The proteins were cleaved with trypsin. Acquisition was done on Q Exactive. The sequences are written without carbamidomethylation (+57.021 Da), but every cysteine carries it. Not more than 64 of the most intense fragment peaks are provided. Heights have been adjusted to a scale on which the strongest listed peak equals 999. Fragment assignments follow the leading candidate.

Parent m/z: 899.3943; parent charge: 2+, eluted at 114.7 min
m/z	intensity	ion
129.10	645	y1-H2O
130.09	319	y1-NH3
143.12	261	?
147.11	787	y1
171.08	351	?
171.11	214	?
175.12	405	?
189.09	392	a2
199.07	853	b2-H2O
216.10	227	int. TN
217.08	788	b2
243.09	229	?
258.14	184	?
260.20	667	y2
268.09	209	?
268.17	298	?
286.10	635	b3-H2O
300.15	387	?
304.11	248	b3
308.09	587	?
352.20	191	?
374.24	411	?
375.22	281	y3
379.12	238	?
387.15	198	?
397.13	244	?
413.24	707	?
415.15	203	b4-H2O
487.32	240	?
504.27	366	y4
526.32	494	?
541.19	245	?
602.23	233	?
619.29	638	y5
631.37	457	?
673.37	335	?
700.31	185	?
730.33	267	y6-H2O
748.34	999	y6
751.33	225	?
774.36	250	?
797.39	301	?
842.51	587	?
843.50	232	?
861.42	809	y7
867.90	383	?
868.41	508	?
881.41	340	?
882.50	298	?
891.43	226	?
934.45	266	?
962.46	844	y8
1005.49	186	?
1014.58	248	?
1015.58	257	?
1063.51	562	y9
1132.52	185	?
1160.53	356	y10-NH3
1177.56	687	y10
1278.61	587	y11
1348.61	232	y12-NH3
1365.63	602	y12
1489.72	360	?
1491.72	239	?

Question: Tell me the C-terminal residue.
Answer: Lysine (K).

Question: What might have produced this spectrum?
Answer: ESSESTNTTIEDEDIK - 99%

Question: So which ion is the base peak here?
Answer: m/z 748.34 is assigned as y6, that is, the last 6 residues (EDEDIK), charge 1+.

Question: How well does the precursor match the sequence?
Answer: Theory gives m/z 899.3973; the error is then -3.3 ppm.

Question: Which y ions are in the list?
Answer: y1, y2, y3, y4, y5, y6, y7, y8, y9, y10, y11 and y12.

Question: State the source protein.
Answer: Calcium/calmodulin-dependent protein kinase type II delta 1 chain (camk2d1, Q6DEH3), residues 342 to 357.